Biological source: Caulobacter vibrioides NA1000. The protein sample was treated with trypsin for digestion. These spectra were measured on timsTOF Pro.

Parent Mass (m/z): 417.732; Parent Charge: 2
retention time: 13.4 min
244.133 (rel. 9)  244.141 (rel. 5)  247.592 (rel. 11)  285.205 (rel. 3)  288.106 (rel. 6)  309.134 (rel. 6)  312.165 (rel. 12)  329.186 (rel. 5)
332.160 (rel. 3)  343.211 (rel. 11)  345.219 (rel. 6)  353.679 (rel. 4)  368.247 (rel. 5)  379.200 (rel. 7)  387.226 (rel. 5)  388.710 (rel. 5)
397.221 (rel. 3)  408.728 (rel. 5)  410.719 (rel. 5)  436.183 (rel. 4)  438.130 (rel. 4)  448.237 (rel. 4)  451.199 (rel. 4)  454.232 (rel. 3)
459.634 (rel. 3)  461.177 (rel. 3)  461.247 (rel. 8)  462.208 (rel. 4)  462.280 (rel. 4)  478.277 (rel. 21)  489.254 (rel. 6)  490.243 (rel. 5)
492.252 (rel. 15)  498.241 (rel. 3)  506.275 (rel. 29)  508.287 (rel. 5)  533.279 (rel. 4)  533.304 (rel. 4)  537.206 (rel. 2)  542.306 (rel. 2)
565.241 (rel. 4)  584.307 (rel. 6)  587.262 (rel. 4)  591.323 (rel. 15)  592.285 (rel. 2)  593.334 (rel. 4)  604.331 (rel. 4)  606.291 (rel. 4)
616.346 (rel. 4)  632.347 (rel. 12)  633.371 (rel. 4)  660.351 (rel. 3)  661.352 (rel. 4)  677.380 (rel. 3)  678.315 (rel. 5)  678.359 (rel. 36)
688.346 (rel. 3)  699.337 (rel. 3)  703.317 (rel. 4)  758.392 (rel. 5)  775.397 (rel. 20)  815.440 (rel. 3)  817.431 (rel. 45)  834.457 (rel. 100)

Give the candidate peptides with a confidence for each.
1. RSVYPGR: firm, 98%

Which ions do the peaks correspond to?
- 244.141: b2
- 312.165: y3-NH3
- 343.211: b3
- 408.728: prec-H2O++
- 478.277: a4
- 489.254: b4-NH3
- 492.252: y4
- 506.275: b4
- 591.323: y5
- 660.351: b6
- 678.359: y6
- 834.457: prec

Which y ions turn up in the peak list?
y4, y5 and y6.